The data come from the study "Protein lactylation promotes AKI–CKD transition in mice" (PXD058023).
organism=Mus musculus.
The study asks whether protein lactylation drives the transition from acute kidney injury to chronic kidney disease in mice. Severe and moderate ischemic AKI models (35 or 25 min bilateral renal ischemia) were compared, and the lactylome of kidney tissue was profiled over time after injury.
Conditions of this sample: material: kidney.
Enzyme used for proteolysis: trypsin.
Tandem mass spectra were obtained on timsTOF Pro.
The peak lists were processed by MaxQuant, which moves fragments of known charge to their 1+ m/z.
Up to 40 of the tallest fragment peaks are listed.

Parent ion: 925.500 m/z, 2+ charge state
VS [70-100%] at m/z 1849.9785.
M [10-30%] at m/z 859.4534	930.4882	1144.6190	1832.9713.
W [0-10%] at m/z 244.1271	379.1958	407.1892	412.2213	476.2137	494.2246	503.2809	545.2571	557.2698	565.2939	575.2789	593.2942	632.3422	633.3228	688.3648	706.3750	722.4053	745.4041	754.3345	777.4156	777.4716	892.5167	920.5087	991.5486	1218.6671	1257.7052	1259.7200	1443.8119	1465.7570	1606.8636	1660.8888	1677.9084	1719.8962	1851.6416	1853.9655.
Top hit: TAAYSVLK(+86.04)ANLENLEK [90%]
Modifications: hydroxyisobutyrylation on K8
Calculated monoisotopic mass: 1848.9833 Da
Cleavages seen: 11 of 15
From protein: V-type proton ATPase subunit C 2 (Atp6v1c2, Q99L60)
Organism: Mus musculus
Peak annotations: 244.1271: b3, 379.1958: a4, 407.1892: b4, 476.2137: b5-H2O, 494.2246: b5, 503.2809: y4, 565.2939: a6, 575.2789: b6-H2O, 593.2942: b6, 688.3648: b7-H2O, 706.3750: b7, 722.4053: y12++, 745.4041: y6, 859.4534: y7, 892.5167: a8, 920.5087: b8, 930.4882: y8, 991.5486: b9, 1144.6190: y9, 1218.6671: b11, 1257.7052: y10, 1443.8119: y12, 1606.8636: y13, 1660.8888: y14-NH3, 1677.9084: y14, 1849.9785: prec